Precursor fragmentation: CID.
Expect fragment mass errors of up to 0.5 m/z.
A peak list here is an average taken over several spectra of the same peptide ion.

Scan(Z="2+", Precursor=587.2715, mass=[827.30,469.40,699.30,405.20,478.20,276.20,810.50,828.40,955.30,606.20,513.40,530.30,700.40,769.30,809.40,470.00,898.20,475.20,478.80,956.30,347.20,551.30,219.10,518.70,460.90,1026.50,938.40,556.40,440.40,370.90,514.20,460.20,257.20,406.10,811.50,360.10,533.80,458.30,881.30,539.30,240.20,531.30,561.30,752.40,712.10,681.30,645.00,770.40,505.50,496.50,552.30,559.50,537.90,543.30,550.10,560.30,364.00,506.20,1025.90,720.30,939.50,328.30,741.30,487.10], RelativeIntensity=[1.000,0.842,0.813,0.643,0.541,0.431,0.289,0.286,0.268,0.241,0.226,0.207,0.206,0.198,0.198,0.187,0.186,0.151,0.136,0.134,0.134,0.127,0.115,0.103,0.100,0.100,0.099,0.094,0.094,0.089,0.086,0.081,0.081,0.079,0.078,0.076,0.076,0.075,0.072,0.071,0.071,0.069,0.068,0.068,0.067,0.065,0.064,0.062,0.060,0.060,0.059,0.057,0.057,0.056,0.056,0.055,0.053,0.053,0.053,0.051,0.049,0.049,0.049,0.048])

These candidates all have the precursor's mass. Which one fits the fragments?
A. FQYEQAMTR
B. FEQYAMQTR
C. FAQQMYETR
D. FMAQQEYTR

The answer is C.

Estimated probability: 99%
Fragment assignments: b2 = 219.10; y2 = 276.20; b3 = 347.20; y3 = 405.20; y3+i = 406.10; b4-NH3 = 458.30; y7-H2O²⁺ = 469.40; b4 = 475.20; y7²⁺ = 478.20; y4-NH3 = 551.30; y4-NH3+i = 552.30; b5 = 606.20; y5-H2O = 681.30; y5 = 699.30; y5+i = 700.40; a6 = 741.30; b6-NH3 = 752.40; b6 = 769.30; b6+i = 770.40; y6-H2O = 809.40; y6 = 827.30; y6+i = 828.40; b7-NH3 = 881.30; b7 = 898.20; y7-NH3 = 938.40; y7-NH3+i = 939.50; y7 = 955.30; y7+i = 956.30; y8 = 1026.50